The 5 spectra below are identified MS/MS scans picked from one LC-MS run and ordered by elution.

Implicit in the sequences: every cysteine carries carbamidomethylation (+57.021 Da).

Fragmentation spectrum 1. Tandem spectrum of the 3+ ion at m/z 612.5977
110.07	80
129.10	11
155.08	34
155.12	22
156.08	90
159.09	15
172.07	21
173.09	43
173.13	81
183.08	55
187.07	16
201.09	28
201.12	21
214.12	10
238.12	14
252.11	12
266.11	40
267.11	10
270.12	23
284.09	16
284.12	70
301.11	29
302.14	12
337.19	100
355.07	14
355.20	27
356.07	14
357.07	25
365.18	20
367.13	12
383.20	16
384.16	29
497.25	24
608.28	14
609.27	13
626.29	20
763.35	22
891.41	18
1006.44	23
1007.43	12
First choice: EATVNGEEN[Deamidated]GAHEINNH (90%); else EATVN[Deamidated]GEENGAHEINNH (5%)
Same sequence; the site is what is uncertain.
Modifications: deamidation on N9; Monoisotopic mass: 1834.7718 Da; Explained intensity: 69%; Source protein: F-box-like/WD repeat-containing protein TBL1Y (TBL1Y, Q9BQ87); Location: 139-155; Observed mass: 1834.771 Da
Fragment annotation (top candidate):
110.07,imm. H
156.08,y1
172.07,int NG
173.09,a2
173.13,int TV-CO
183.08,b2-H2O
187.07,int GE
201.09,b2
201.12,int TV
214.12,int VN
252.11,y2-H2O
267.11,int HE
270.12,y2
284.12,b3-H2O
301.11,int NGE
302.14,b3
367.13,y3-NH3
383.20,b4-H2O
384.16,y3
497.25,y4
608.28,y5-H2O
609.27,y5-NH3
626.29,y5
763.35,y6
891.41,y8
1006.44,y9

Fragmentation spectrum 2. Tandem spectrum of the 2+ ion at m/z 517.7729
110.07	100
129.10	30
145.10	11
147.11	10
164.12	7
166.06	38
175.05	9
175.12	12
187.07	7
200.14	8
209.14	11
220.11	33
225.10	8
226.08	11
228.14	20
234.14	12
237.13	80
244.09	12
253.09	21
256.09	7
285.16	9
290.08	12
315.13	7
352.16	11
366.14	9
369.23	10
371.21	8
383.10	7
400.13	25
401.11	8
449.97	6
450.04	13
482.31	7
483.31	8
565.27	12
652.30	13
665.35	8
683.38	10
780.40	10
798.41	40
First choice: VHDLQAHSK (99%)
Modifications: none; Monoisotopic mass: 1033.5305 Da; Explained intensity: 52%; Source protein: F-box-like/WD repeat-containing protein TBL1Y (TBL1Y, Q9BQ87); Location: 394-402; Observed mass: 1033.531 Da
Fragment annotation:
110.07,imm. H
129.10,y1-H2O
147.11,y1
209.14,a2
225.10,int HS
234.14,y2
237.13,b2
253.09,int HD
352.16,b3
371.21,y3
683.38,y6
780.40,y7-H2O
798.41,y7

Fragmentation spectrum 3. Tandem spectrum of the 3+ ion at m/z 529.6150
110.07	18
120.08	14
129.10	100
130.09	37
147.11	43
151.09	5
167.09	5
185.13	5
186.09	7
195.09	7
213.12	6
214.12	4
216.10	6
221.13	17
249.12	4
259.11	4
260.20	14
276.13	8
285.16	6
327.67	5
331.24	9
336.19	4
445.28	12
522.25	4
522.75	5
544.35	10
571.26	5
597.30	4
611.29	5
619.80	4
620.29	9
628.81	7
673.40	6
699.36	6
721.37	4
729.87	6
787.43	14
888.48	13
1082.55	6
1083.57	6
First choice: KTFQGHTNEVNAIK (99%)
Modifications: none; Monoisotopic mass: 1585.8213 Da; Explained intensity: 91%; Observed mass: 1585.823 Da
Fragment annotation:
110.07,imm. H
120.08,imm. F
129.10,y1-H2O
130.09,y1-NH3
147.11,y1
167.09,int GH-CO
185.13,int AI
186.09,int QG
195.09,int GH
213.12,b2-NH3
214.12,int VN
216.10,int TN
221.13,int TF-CO
249.12,int TF
260.20,y2
276.13,int FQ
285.16,int VNA
331.24,y3
445.28,y4
522.25,b9++
522.75,b9++ isotope
544.35,y5
597.30,y11-NH3++
619.80,b11-H2O++
620.29,b11-NH3++
628.81,b11++
673.40,y6
699.36,b6
721.37,y13-NH3++
729.87,y13++
787.43,y7
888.48,y8

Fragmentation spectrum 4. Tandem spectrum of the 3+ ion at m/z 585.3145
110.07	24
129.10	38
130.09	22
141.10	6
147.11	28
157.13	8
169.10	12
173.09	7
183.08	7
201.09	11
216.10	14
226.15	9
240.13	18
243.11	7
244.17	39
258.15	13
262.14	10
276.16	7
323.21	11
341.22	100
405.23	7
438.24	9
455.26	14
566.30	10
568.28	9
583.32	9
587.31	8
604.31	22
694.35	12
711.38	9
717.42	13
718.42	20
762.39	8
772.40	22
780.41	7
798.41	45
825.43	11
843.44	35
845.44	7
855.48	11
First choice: KAATMTPAAISQQNPPK (99%)
Modifications: none; Monoisotopic mass: 1752.9193 Da; Explained intensity: 76%; Source protein: F-box-like/WD repeat-containing protein TBL1Y (TBL1Y, Q9BQ87); Location: 120-136; Observed mass: 1752.922 Da
Fragment annotation:
129.10,y1-H2O
130.09,y1-NH3
141.10,int PA-CO
147.11,y1
169.10,int PA
173.09,int AT
216.10,int SQ
226.15,y2-H2O
240.13,int PAA
243.11,int QN
244.17,y2
323.21,y3-H2O
341.22,y3
438.24,y4-NH3
455.26,y4
566.30,y5-NH3
583.32,y5
604.31,b6
694.35,y6-NH3
711.38,y6
772.40,b8
780.41,y7-H2O
798.41,y7
825.43,b9-H2O
843.44,b9

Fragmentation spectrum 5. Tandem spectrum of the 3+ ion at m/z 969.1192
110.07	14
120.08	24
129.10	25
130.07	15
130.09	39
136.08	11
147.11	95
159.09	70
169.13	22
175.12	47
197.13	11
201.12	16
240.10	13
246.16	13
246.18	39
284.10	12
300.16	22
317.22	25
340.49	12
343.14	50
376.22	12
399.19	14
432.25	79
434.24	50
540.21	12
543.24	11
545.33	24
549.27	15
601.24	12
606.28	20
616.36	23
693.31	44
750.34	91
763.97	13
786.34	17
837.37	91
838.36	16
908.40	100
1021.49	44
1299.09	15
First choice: HESEVFICAWNPVSDLLASGSGDSTAR (90%)
Modifications: only the fixed ones; Monoisotopic mass: 2904.3348 Da; Explained intensity: 52%; Observed mass: 2904.336 Da
Fragment annotation:
110.07,imm. H
120.08,imm. F
159.09,imm. W
169.13,int PV-CO
175.12,y1
197.13,int PV
246.16,y2
399.19,int PVSD
434.24,y4
549.27,y5
606.28,y6
693.31,y7
750.34,y8
837.37,y9
908.40,y10
1021.49,y11

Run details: The sample was prepared from Homo sapiens. Which fragmentation method? HCD.